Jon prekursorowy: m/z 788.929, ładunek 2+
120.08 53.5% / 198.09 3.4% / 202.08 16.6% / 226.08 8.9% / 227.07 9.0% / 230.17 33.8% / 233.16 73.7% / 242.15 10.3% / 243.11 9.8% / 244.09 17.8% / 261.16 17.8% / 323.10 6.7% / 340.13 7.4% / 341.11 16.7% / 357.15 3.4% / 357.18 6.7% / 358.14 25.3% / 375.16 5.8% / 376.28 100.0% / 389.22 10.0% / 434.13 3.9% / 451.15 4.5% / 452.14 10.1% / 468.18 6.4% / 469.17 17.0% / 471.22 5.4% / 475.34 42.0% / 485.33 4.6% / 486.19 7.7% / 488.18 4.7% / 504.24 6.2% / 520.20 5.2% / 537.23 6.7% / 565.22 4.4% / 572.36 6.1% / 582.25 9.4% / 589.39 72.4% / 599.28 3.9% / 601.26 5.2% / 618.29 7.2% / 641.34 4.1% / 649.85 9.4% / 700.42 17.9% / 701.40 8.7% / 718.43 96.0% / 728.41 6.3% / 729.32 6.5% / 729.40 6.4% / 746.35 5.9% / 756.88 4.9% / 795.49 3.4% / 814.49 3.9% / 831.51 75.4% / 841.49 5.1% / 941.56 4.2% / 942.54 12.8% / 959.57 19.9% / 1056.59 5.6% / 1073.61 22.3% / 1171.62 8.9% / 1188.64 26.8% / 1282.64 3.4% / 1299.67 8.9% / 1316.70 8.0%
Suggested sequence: FIQDNQLENVK[TMT6plex] - 99%
Modifications: a TMT 6/10/11-plex tag on K11
Bond coverage: 9 of 10
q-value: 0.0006
Measured neutral mass: 1575.843 Da
Interpreted peaks:
376.28 y1
475.34 y2
589.39 y3
718.43 y4
831.51 y5
959.57 y6
1073.61 y7
1188.64 y8
1316.70 y9
261.16 b2
389.22 b3
504.24 b4
618.29 b5
746.35 b6
572.36 y3-17
700.42 y4-18
701.40 y4-17
814.49 y5-17
941.56 y6-18
942.54 y6-17
1056.59 y7-17
1171.62 y8-17
1299.67 y9-17
649.85 y9-18^2
601.26 b5-17
729.32 b6-17
233.16 a2
242.15 internal IQ
243.11 internal NQ
244.09 internal QD
357.18 internal IQD
358.14 internal QDN
471.22 internal IQDN
486.19 internal QDNQ
120.08 immonium F
230.17 whole tag

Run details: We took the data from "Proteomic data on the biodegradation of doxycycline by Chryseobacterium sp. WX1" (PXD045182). Sample from Chryseobacterium sp. P567. Digestion: trypsin. Acquisition: HCD on Orbitrap Exploris 480.